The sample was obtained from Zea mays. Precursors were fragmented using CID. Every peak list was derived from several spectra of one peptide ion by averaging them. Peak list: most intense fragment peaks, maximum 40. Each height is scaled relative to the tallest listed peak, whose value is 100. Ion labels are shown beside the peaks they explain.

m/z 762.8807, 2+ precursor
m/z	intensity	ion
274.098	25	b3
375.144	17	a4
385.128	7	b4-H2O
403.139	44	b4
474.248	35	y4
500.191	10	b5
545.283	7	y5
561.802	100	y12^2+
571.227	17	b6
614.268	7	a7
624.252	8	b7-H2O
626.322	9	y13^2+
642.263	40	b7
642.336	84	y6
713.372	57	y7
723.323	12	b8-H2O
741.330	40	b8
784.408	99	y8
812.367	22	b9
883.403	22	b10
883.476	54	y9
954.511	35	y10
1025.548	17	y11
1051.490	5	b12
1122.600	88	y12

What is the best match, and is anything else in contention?
SDAEPAAVAAPAPETK
Confidence: very high
Runners-up: none close

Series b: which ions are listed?
b3, b4, b5, b6, b7, b8, b9, b10 and b12.

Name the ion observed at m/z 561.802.
The ion y12^2+ gives the peak at m/z 561.802; it corresponds to the last 12 residues (PAAVAAPAPETK), charge 2+.

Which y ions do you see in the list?
y4, y5, y6, y7, y8, y9, y10, y11, y12 and y13.